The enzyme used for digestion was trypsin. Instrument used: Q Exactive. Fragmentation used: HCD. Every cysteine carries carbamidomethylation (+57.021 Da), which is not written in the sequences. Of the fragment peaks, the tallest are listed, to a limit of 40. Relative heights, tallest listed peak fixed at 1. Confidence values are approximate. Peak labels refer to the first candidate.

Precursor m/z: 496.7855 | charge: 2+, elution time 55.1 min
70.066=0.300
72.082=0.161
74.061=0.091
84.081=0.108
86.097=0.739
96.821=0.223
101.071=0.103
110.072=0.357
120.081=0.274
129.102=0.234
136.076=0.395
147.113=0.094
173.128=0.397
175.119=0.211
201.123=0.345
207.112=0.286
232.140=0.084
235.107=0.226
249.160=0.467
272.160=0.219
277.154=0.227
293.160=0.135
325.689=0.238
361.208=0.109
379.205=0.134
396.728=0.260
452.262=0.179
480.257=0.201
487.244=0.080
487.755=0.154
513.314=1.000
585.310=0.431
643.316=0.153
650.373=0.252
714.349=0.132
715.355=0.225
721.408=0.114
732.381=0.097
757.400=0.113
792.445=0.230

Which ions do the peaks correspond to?
175.119 [y_1]; 513.314 [y_5]; 650.373 [y_6]; 325.689 [y_6++]; 721.408 [y_7]; 361.208 [y_7++]; 792.445 [y_8]; 396.728 [y_8++]; 201.123 [b_2]; 272.160 [b_3]; 480.257 [b_5]; 173.128 [a_2]; 452.262 [a_5]; 70.066 [imm(P)]; 86.097 [imm(L/I)]; 110.072 [imm(H)]

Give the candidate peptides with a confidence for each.
SLAAHPGLAR - secure

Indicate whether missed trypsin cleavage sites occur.
None.